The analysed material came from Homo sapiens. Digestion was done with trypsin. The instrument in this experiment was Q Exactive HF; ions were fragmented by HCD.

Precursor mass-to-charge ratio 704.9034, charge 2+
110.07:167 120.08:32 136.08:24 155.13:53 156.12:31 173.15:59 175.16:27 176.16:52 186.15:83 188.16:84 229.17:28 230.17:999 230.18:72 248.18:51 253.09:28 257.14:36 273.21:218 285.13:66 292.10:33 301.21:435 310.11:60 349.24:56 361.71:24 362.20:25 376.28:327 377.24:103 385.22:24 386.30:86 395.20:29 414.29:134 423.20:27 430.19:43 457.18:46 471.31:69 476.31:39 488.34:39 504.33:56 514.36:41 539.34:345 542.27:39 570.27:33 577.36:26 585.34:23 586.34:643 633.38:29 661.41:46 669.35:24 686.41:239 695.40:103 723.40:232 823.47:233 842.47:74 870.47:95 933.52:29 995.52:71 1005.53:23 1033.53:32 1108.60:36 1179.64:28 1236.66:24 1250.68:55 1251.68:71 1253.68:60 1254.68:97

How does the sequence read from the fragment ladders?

Precursor m/z 704.9034 at 2+ works out to 1407.792 Da neutral mass.

The y series goes from the C-terminus, and its starting value is water plus a proton (19.018):
y1 376.28: +357.26 = K(+229.16)
y2 539.34: +163.06 = Y
y3 686.41: +147.07 = F
y4 823.47: +137.06 = H
y6 995.52: +172.05 = a gap that fits D + G (order open)
y7 1108.60: +113.08 = L/I
Final y -> MH+: 300.20 = A with the terminal +229.16

b ladder, starting at 1.007 for a proton, read from the N-terminus:
b1 301.21: +300.20 = A with the terminal +229.16
b2 414.29: +113.08 = L/I
b3 471.31: +57.02 = G
b4 586.34: +115.03 = D
b5 723.40: +137.06 = H
b6 870.47: +147.07 = F
b7 1033.53: +163.06 = Y
From the last b ion up to MH+ less water: 357.26 = K(+229.16)

The matching peptide is [TMT6plex]-AIGDHFYK[TMT6plex]; 1407.792 Da is its calculated mass. The masses do not tell L from I, so that choice is not read from the ladders.

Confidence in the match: secure, 99%
Fragment annotation: immonium H (110.07) | immonium F (120.08) | immonium Y (136.08) | whole tag (230.17) | int. DH (253.09) | int. HF-CO (257.14) | a1 (273.21) | int. HF (285.13) | b1 (301.21) | int. GDH (310.11) | b5 2+ (362.20) | y1 (376.28) | a2 (386.30) | b2 (414.29) | int. IGDH (423.20) | int. GDHF (457.18) | b3 (471.31) | y2 (539.34) | b4 (586.34) | y3 (686.41) | a5 (695.40) | b5 (723.40) | y4 (823.47) | a6 (842.47) | b6 (870.47) | y6 (995.52) | a7 (1005.53) | b7 (1033.53) | y7 (1108.60)
Further peaks fit a co-eluting peptide: [TMT6plex]-FVTQAEGAK[TMT6plex] (2+, m/z 704.92): b2 (476.31) | y3 (504.33) | b3 (577.36) | y4 (633.38) | y7 (933.52)